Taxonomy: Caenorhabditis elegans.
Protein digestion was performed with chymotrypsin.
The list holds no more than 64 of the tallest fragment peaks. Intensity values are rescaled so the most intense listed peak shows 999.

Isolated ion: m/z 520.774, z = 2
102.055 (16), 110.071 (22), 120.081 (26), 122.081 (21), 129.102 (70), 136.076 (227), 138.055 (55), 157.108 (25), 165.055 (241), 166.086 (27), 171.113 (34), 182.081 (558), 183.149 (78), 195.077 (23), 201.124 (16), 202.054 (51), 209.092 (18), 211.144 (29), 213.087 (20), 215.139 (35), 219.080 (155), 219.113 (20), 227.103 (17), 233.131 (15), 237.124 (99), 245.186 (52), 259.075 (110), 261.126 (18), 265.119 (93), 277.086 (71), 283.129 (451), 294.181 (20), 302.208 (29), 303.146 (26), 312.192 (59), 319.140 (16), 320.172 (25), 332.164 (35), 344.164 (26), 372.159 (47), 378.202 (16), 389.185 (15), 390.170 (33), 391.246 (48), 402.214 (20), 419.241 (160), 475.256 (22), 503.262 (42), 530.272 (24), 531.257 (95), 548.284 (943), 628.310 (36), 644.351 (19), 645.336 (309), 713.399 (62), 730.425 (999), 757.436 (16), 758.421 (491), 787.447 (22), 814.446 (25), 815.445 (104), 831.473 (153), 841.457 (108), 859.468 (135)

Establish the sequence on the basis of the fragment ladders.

The precursor sits at m/z 520.774 with charge 2+, so the neutral mass is 1039.533 Da.

b series, read from the N-terminus, starting from a proton (1.007):
b2 320.172: +319.165 = a gap consistent with R + Y
b3 419.241: +99.069 = V
b4 548.284: +129.043 = E
b5 645.336: +97.052 = P
b6 758.421: +113.085 = L/I
b7 859.468: +101.047 = T
Last b ion to MH+ minus water: 163.06 = Y

Putting the steps together: <gap 319.165>VEPLTY. This is not a full sequence. Read L as L or I.

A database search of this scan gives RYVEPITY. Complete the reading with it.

319.165: RY, 319.164 by calculation
Calculated mass 1039.534 Da; observed 1039.533 Da.

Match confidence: secure
Peak assignments:
imm(E): 102.055
imm(Y): 136.076
y1+: 182.081
internal-PI-CO: 183.149
internal-EP-H2O: 209.092
internal-PI: 211.144
internal-IT: 215.139
internal-EP: 227.103
y2-H2O+: 265.119
y2+: 283.129
internal-PIT-H2O: 294.181
b2-NH3+: 303.146
internal-PIT: 312.192
b2+: 320.172
y3-H2O+: 378.202
a3+: 391.246
b3-NH3+: 402.214
b3+: 419.241
y4-H2O+: 475.256
b4-H2O+: 530.272
b4-NH3+: 531.257
b4+: 548.284
b5-NH3+: 628.310
b5+: 645.336
a6+: 730.425
b6+: 758.421
a7+: 831.473
b7-H2O+: 841.457
b7+: 859.468